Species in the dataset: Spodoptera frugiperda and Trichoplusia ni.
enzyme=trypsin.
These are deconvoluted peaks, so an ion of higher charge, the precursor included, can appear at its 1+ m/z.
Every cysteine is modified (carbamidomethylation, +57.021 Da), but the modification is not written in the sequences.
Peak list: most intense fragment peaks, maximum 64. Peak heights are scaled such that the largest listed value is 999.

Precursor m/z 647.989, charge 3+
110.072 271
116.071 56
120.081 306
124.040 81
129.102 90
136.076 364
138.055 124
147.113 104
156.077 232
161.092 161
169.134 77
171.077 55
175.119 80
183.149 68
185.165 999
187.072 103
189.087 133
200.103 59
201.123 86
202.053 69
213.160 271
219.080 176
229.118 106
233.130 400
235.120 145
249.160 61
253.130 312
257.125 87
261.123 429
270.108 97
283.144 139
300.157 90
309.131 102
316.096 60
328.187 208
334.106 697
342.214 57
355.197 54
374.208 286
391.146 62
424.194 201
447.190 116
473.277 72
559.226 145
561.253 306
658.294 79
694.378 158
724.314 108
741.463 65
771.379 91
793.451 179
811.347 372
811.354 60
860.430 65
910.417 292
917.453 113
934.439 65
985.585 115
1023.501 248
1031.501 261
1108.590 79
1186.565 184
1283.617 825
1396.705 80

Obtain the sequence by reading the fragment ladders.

Neutral mass 1940.945 Da (precursor m/z 647.989, 3+).

y series, C-terminal end first, starting from the mass of water plus a proton (19.018):
y1 156.077: +137.059 = H
y2 253.130: +97.053 = P
y4 424.194: +171.064 = tentatively G + N, order unknown
y5 561.253: +137.059 = H
y6 724.314: +163.061 = Y
y7 811.347: +87.033 = S
y8 910.417: +99.070 = V
y9 1023.501: +113.084 = L/I
y10 1186.565: +163.064 = Y
y11 1283.617: +97.052 = P
y12 1396.705: +113.088 = L/I
MH+ minus the last y ion: 545.25 = a gap, left open

b series, N-terminal residue first, counted from a proton (1.007):
b2 213.160: +212.153 = tentatively L/I + V, order unknown
b3 328.187: +115.027 = D

Given the precursor mass, the b ion at 328.187 and the y ion at 1396.705 break bonds that are 218.07 apart: tentatively A + M(+15.99), or M + S, order unknown

These steps get as far as {212.153}D{218.07}LPYLVSYH{171.064}PH, leaving the gaps open. L stands for leucine or isoleucine, which have the same mass.

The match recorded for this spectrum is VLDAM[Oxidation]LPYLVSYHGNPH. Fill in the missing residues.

212.153: VL, 212.152 by calculation
218.07: AM[Oxidation], 218.073 by calculation
171.064: GN, 171.064 by calculation
The whole peptide comes to 1940.945 Da, against 1940.945 measured.

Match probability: 0.99
Ions assigned: H immonium 110.072, Y immonium 136.076, y1+ 156.077, a2+ 185.165, int DA 187.072, int LD-CO 201.123, b2+ 213.160, int AM[Oxidation] 219.080, int LD 229.118, int PY-CO 233.130, y2-H2O+ 235.120, y2+ 253.130, int PY 261.123, int LDA 300.157, int HGN 309.131, b3+ 328.187, int DAM[Oxidation] 334.106, int LPY 374.208, y4+ 424.194, int LDAM[Oxidation] 447.190, int PYLV 473.277, y5+ 561.253, y6+ 724.314, y7+ 811.347, y8+ 910.417, y9+ 1023.501, y10+ 1186.565, y11+ 1283.617, y12+ 1396.705